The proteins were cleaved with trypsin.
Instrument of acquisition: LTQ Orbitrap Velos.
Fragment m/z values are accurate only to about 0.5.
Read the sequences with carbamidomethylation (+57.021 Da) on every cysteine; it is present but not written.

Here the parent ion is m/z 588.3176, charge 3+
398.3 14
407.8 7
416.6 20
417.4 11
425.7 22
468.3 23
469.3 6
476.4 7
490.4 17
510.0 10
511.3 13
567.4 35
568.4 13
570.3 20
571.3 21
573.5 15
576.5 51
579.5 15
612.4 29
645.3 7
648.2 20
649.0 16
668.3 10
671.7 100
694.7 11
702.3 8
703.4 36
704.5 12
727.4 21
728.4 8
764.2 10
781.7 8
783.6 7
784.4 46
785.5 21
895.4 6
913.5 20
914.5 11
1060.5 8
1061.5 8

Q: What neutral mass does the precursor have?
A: The m/z less the proton mass (1.00728), all multiplied by 3, is 1761.931 Da.

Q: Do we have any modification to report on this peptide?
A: Yes. What should be reported: a heavy SILAC label on R2, a heavy SILAC label on K6 and a heavy SILAC label on R15.

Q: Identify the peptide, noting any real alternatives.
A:
1) TR[+10.0083]AEVK[+8.0142]FEGDTLVNR[+10.0083] [confident, 99%]

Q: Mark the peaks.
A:
y3 +VNR[+10.0083]	398.3
y4 +L	511.3
y5 +T	612.4
y6 +D	727.4
y7 +G	784.4
y8 +E	913.5
y9 +F	1060.5
b4	468.3
b5 +V	567.4
b6 +K[+8.0142]	703.4
b7^2 +F	425.7
b8^2 +E	490.4
b10^2 +GD	576.5
y8-H2O	895.4
b9-H2O^2	510.0
b4+i	469.3
b5+i	568.4
b6+i	704.5
y6+i	728.4
y7+i	785.5
y8+i	914.5

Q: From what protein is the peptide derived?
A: Green fluorescent protein (GFP, P42212, Aequorea victoria), residues 108 to 122.

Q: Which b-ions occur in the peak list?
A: b4, b5, b6, b7, b8 and b10.

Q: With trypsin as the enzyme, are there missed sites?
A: None present.

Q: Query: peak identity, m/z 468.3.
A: The signal at m/z 468.3 corresponds to b4, namely the first 4 residues (TRAE), charge 1+.